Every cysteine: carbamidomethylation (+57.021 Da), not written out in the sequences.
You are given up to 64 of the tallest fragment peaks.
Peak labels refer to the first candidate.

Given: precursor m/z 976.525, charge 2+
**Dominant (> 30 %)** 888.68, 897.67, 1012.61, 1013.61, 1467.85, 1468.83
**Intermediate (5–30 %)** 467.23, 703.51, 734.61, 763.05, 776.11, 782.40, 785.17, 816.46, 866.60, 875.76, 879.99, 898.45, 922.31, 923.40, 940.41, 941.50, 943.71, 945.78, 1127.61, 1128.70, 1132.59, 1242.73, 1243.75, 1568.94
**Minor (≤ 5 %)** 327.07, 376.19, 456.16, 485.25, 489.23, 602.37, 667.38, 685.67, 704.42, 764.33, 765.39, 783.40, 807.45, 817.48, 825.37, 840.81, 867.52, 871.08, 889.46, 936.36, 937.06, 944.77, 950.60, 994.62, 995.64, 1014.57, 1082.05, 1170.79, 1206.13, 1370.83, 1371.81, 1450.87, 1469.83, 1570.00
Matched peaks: 376.19 -> y3, 467.23 -> b5-H2O, 485.25 -> b5, 489.23 -> y4, 602.37 -> y5, 703.51 -> y6, 704.42 -> y6 iso1, 734.61 -> y13 2+, 776.11 -> y14-H2O 2+, 785.17 -> y14 2+, 807.45 -> b8-H2O, 816.46 -> y7, 817.48 -> y7 iso1, 825.37 -> b8, 888.68 -> y16-H2O 2+, 897.67 -> y16 2+, 922.31 -> b9-H2O, 940.41 -> b9, 941.50 -> b9 iso1, 994.62 -> y9-H2O, 995.64 -> y9-NH3, 1012.61 -> y9, 1013.61 -> y9 iso1, 1127.61 -> y10, 1128.70 -> y10 iso1, 1242.73 -> y11, 1243.75 -> y11 iso1, 1370.83 -> y12, 1371.81 -> y12 iso1, 1450.87 -> y13-NH3, 1467.85 -> y13, 1468.83 -> y13 iso1, 1568.94 -> y14, 1570.00 -> y14 iso1
Top hit: GTPQTPKDDPVLTLLSNR - 99%
Modified residues: none | Intensity explained: 81% | Bonds covered: 12 of 17 | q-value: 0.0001 | Observed mass: 1951.035 Da

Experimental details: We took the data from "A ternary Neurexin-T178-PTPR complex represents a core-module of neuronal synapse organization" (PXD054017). Species listed for the study: Mus musculus and Rattus norvegicus. Sample details: material: brain membrane fraction; genotype: NRX3 knockout; treatment: affinity purification with anti-NRX3; method: Orbitrap Elite, CID top10. Cleavage enzyme: trypsin. Precursors were fragmented using CID. Fragment tolerance: 0.5 m/z.